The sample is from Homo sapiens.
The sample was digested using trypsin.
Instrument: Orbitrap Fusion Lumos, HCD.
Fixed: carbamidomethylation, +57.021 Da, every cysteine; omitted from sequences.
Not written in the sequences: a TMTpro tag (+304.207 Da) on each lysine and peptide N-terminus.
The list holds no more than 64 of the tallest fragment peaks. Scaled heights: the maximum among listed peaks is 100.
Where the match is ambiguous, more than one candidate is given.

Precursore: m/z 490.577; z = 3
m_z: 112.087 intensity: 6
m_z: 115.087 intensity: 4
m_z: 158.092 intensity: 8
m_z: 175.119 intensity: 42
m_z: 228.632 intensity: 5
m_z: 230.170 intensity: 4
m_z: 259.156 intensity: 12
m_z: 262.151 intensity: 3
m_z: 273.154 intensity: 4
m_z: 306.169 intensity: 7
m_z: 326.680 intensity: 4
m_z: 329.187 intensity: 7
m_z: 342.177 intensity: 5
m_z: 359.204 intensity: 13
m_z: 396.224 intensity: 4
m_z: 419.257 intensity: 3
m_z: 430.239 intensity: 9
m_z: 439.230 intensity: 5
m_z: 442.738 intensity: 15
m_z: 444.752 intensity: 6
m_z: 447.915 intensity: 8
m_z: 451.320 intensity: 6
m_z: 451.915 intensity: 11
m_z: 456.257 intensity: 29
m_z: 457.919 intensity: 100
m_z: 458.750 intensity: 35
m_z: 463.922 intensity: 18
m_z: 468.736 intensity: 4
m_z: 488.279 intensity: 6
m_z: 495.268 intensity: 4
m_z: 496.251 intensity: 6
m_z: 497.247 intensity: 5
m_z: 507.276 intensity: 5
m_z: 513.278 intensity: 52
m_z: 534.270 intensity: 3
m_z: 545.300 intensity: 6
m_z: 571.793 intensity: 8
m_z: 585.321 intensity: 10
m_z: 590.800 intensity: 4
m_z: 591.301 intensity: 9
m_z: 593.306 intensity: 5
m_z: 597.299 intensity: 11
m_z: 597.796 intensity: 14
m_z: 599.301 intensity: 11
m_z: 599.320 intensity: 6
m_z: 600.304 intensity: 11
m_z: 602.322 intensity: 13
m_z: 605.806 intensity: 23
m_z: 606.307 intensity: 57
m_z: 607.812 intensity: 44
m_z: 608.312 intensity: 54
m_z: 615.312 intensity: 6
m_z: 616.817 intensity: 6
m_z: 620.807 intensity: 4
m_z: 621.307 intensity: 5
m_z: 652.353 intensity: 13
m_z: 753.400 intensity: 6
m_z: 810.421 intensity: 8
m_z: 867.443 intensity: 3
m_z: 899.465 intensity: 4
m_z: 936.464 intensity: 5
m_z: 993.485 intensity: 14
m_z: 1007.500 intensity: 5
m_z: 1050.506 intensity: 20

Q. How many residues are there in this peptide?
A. It has 12 residues.

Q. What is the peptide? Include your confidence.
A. GGS[Phospho]GGTRGPPSR
Reliability: 99%

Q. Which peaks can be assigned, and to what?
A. {"175.119": "y1", "262.151": "y2", "359.204": "y3", "456.257": "y4", "228.632": "y4(2+)", "513.278": "y5", "442.738": "y9(2+)", "419.257": "b2", "158.092": "y1-NH3", "342.177": "y3-NH3", "439.230": "y4-NH3", "495.268": "y5-H2O", "496.251": "y5-NH3", "652.353": "y6-NH3", "326.680": "y6-NH3(2+)", "753.400": "y7-NH3", "810.421": "y8-NH3", "867.443": "y9-NH3", "488.279": "b3-H3PO4", "545.300": "b4-H3PO4", "602.322": "b5-H3PO4", "430.239": "b7-H3PO4(2+)", "458.750": "b8-H3PO4(2+)", "507.276": "b9-H3PO4(2+)", "599.320": "b11-H3PO4(2+)", "457.919": "parent-H3PO4(3+)", "112.087": "imm R-NH3"}